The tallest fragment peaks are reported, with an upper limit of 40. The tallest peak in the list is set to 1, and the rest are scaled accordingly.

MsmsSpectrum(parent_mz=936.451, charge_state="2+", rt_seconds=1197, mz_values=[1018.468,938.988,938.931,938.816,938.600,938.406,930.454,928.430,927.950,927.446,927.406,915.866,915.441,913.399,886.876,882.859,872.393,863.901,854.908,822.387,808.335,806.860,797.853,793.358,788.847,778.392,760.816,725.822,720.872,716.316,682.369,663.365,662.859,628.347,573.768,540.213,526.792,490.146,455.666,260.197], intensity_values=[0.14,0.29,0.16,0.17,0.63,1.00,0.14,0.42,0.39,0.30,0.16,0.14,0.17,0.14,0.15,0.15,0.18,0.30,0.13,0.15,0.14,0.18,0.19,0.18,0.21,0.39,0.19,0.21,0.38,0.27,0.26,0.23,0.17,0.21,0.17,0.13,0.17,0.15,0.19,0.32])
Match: TTDDDRLNSTATGTYIK
Certainty: uncertain
Precursor neutral mass: 1870.887 Da
Peak identities: 260.197 y_2, 662.859 y_12^2, 663.365 y_12^2 M+1, 682.369 y_6, 716.316 b_14-18^2, 797.853 b_15-18^2, 806.860 b_15^2, 913.399 b_8-18, 927.446 precursor-18^2, 927.950 precursor-17^2

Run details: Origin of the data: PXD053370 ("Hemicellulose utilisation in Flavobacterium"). Taxon: Flavobacterium sp. F52. Recorded for this sample: strain: DSM2064 (UW101); material: whole cells; medium: minimal A medium with xyloglucan. Enzyme: trypsin. For these measurements the instrument was Orbitrap Fusion.